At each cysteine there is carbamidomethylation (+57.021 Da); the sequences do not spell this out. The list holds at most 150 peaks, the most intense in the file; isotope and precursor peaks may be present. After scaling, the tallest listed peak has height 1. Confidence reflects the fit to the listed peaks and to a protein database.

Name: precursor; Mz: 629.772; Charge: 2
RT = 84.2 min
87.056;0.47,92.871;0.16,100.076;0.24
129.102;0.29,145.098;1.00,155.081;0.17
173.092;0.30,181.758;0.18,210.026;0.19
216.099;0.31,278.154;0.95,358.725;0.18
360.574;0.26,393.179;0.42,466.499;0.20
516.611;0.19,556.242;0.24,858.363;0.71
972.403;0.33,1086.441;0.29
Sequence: ATNNSNTYDMK
Estimated probability: 99%
Calculated monoisotopic mass: 1257.5296 Da
Bond coverage: 6 of 10
Protein match: 36 kDa antigen (HP_1488, P94851)
Protein positions: 292-302
Organism: Helicobacter pylori
Order not fixed by the main ion series: A1-T2, S5-T7, M10-K11
Annotated peaks: 87.056: imm(N); 129.102: y1-H2O; 145.098: a2; 155.081: b2-H2O; 173.092: b2; 216.099: int. TN; 278.154: y2; 393.179: y3; 556.242: y4; 858.363: y7; 972.403: y8; 1086.441: y9

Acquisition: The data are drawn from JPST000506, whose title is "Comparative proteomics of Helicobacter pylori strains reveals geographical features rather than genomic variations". The digest was prepared with trypsin.